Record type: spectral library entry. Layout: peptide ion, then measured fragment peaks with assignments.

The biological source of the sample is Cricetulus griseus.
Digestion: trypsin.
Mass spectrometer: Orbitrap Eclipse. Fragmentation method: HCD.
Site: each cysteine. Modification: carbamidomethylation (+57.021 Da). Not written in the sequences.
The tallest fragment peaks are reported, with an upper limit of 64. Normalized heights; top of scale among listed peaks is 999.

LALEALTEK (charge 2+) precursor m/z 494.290
[120.08,26], [129.10,43] (y1-H2O), [130.09,18] (y1-NH3), [136.08,25], [147.11,50] (y1), [155.12,14], [157.13,634] (a2), [175.12,18],
[183.11,17], [185.13,641] (b2), [187.14,22] (int. LT-CO), [197.13,12] (int. LT-H2O), [201.09,14] (int. EA), [201.12,21], [203.12,20], [215.14,116] (int. LT),
[231.10,14] (int. TE), [243.13,133] (int. LE), [253.19,32], [258.15,34] (y2-H2O), [268.17,13] (int. ALT-H2O), [276.16,56] (y2), [286.18,16] (int. ALT), [298.21,64] (b3),
[312.16,13], [314.17,105] (int. ALE), [359.19,15] (y3-H2O), [377.20,214] (y3), [379.20,13], [385.21,37] (int. ALEA), [393.23,14] (y7-H2O++), [397.21,46],
[399.26,26] (a4), [401.22,14], [402.23,120] (y7++), [415.22,27] (int. EALT), [420.71,13], [427.26,34] (b4), [432.20,16], [470.30,13] (a5),
[472.28,17] (y4-H2O), [490.29,114] (y4), [498.29,26] (b5), [510.29,18], [512.29,14], [526.25,30], [528.30,19], [543.32,23] (y5-H2O),
[544.26,20], [545.29,24], [561.33,474] (y5), [569.80,17], [627.38,14], [639.34,18], [657.35,19], [658.37,32],
[672.36,82] (y6-H2O), [690.37,564] (y6), [743.36,19], [756.43,26], [785.44,35] (y7-H2O), [803.45,999] (y7), [856.48,25] (y8-H2O), [874.49,504] (y8)
Probability: 0.99